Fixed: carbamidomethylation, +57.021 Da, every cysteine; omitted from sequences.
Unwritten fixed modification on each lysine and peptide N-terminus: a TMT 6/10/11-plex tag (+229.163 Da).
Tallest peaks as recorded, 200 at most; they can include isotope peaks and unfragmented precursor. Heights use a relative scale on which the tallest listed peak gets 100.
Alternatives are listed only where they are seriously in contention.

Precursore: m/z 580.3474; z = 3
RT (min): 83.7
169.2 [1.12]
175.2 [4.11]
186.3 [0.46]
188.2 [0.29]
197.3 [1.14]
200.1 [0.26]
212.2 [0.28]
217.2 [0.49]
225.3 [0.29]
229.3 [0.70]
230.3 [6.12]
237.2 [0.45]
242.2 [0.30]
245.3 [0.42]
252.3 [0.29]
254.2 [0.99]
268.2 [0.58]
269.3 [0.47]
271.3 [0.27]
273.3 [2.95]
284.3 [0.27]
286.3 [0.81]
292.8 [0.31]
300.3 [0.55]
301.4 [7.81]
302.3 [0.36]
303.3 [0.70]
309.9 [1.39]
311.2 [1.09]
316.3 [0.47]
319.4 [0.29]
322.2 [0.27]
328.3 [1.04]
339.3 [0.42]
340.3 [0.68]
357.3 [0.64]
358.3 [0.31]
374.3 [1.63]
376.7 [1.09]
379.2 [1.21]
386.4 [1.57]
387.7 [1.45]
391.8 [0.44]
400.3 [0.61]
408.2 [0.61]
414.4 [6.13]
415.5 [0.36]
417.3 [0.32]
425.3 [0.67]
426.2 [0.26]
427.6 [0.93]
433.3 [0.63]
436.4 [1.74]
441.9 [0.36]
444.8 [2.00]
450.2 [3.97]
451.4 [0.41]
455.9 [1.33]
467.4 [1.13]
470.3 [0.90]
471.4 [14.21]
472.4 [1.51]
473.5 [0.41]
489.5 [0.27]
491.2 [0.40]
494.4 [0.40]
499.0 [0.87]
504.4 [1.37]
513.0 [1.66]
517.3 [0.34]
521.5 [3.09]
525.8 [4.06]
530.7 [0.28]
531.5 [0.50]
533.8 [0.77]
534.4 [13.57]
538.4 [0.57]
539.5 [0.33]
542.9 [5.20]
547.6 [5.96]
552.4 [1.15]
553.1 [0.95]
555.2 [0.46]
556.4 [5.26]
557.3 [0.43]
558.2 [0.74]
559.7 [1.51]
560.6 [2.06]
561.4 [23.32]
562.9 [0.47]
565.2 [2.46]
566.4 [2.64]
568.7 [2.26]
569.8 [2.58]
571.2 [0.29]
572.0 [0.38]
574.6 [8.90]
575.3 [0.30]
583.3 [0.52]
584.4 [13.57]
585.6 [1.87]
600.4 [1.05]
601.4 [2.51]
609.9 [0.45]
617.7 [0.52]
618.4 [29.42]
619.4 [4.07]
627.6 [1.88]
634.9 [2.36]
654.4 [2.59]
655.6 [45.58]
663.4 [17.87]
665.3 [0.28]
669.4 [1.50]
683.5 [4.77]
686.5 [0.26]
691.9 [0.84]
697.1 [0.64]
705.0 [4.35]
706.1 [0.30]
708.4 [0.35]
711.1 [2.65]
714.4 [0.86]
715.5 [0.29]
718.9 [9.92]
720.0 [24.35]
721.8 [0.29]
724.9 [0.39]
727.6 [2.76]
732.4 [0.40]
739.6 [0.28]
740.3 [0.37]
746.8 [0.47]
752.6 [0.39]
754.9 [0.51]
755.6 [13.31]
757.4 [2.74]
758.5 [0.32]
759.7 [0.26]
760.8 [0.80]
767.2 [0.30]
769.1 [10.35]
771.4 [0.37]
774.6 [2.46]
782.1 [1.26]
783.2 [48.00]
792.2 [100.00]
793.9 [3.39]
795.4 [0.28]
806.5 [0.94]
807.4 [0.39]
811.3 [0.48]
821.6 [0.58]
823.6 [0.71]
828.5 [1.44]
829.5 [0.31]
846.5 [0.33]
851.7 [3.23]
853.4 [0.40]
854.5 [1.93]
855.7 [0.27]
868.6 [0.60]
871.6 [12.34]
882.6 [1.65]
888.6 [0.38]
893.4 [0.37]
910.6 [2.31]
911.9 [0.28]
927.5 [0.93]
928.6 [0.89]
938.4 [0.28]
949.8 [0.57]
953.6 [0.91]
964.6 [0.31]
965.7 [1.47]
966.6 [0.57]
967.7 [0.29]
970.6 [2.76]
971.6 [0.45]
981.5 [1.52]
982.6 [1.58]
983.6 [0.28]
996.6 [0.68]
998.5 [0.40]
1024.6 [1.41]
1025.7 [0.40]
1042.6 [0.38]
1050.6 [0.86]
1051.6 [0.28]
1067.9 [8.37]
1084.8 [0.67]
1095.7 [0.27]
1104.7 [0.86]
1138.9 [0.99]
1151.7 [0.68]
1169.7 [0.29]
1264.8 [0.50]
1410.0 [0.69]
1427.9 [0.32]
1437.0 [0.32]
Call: ALGLAPVNRPFAQR
Chance of being right: 99%
Also possible: none
Modifications: only the fixed ones
Cleavages seen: 10 of 13
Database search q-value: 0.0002
Protein match: Acetyl-CoA synthetase (PAPYR_1269, A0ABQ8UX06)
Residues: 760-773
Organism: Paratrimastix pyriformis
Stretches of unproven order: P6-V7, N8-R9, P10-F11
Ion assignments: y1 (175.2), a1 (273.3), b1 (301.4), b2 (414.4), b2 iso1 (415.5), y7++ (444.8), b3 (471.4), b3 iso1 (472.4), y9++ (542.9), b9++ (561.4), prec-H2O+++ (574.6), b4 (584.4), y5 (618.4), y5 iso1 (619.4), y11++ (634.9), b5 (655.6), y12++ (663.4), b11++ (683.5), b12++ (718.9), y13++ (720.0), y6-NH3 (757.4), y6-NH3 iso1 (758.5), b13++ (783.2), b7 (851.7), y7-NH3 (871.6), y8-NH3 (970.6), y8-NH3 iso1 (971.6)

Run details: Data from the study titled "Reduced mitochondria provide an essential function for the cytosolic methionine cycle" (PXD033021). Biological source: Paratrimastix pyriformis. Differential centrifugation fractions (9 pellets plus cytosol); SP3 trypsin digestion; TMT10plex labelling; pooled and high-pH reversed-phase fractionated into 8 fractions; nanoLC on 50 cm EASY-Spray column, Orbitrap Fusion SPS-MS3. Conditions of this sample: material: cells; tmt channels: differential centrifugation subcellular fractions (LOPIT). Peptides were produced with trypsin as the protease. Spectra were acquired by CID fragmentation; the instrument was Orbitrap Fusion. Expect fragment mass errors of up to 0.5 m/z.